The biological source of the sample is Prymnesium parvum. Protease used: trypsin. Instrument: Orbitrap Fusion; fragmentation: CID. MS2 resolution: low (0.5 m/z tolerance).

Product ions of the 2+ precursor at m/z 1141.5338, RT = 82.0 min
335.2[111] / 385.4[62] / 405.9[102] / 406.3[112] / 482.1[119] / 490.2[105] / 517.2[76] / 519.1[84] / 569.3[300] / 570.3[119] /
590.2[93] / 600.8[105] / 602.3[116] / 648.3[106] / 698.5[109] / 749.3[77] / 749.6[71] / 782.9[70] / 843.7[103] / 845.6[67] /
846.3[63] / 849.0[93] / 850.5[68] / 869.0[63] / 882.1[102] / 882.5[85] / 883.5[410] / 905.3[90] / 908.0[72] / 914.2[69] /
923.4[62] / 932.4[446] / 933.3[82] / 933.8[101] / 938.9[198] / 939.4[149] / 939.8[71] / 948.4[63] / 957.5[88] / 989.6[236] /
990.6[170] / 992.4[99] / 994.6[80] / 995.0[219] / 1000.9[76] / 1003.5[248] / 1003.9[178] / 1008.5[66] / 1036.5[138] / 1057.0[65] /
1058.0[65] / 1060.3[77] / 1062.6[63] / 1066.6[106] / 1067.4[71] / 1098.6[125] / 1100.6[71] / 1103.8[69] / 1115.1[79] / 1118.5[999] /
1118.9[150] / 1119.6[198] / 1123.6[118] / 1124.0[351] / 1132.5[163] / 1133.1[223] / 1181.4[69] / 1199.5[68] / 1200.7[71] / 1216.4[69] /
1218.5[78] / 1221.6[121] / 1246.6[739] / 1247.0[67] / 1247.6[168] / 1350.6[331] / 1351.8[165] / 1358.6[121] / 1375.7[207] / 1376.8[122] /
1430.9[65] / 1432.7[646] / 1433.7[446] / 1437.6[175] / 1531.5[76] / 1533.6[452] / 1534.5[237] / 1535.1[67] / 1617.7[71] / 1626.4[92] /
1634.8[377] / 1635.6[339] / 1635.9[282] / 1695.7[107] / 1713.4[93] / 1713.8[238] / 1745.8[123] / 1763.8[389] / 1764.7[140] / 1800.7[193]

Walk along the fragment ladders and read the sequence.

The precursor is at m/z 1141.5338, its charge is 2+, and its neutral mass is 2281.053 Da.

Reading the y ions from the C-terminus, with water plus a proton (19.018) as the start:
y? 335.2: +316.2 = perhaps C(+57.02) + R (order unknown)
y? 482.1: +146.9 = F
y? 569.3: +87.2 = S
y? 845.6: +276.3 = perhaps E + F, or E + M(+15.99), or L/I + Y (order unknown)
y? 932.4: +86.8 = S
y? 1118.5: +186.1 = perhaps W, or A + D, or E + G, or S + V (order unknown)
y? 1246.6: +128.1 = K/Q
y? 1375.7: +129.1 = E
y? 1432.7: +57.0 = G
y? 1533.6: +100.9 = T
y? 1634.8: +101.2 = T
y? 1763.8: +129.0 = E
From the last y ion to the whole peptide (MH+): 518.3 = unidentified residues

The b ladder begins at 1.007 (a proton) and is read from the N-terminus:
b? 406.3: +405.3 = unidentified residues
b? 648.3: +242.0 = perhaps E + L/I, or K/Q + N (order unknown)
b? 749.3: +101.0 = T
b? 850.5: +101.2 = T
b? 1036.5: +186.0 = perhaps W, or A + D, or E + G, or S + V (order unknown)
b? 1221.6: +185.1 = perhaps A + N, or G + K/Q (order unknown)
b? 1350.6: +129.0 = E
b? 1437.6: +87.0 = S
b? 1713.8: +276.2 = perhaps E + F, or E + M(+15.99), or L/I + Y (order unknown)
b? 1800.7: +86.9 = S

Joining the ladders at b 406.3 and y 1763.8: 113.0 = L/I
Joining the ladders at b 1221.6 and y 1118.5: 57.0 = G

What the steps support is [405.3]LETTGE(K/Q)GES[276.2]SF[316.2]; they leave the rest open. L stands for leucine or isoleucine, which have the same mass.

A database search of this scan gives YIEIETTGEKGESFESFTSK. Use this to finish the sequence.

405.3 Da is YIE, whose residues add up to 405.190.
276.2 Da is FE, whose residues add up to 276.111.
316.2 Da is TSK, whose residues add up to 316.175.
Total: 2281.064 Da calculated, 2281.053 Da from the precursor.

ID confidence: almost certain
Matched peaks:
335.2  y3
482.1  y4
569.3  y5
845.6  y7
932.4  y8
1118.5  y10
1246.6  y11
1375.7  y12
1432.7  y13
1533.6  y14
1634.8  y15
1763.8  y16
882.5  y16^2+
938.9  y17^2+
1003.5  y18^2+
406.3  b3
648.3  b5
749.3  b6
850.5  b7
1036.5  b9
1221.6  b11
1350.6  b12
1437.6  b13
1713.8  b15
1800.7  b16
1100.6  y10-18
1358.6  y12-17
1617.7  y15-17
1745.8  y16-18
994.6  y18-18^2+
1695.7  b15-18
1008.5  a9
1132.5  prec-18^2+
570.3  y5 isotope
933.3  y8 isotope
1351.8  b12 isotope
1376.8  y12 isotope
1433.7  y13 isotope
1534.5  y14 isotope
1764.7  y16 isotope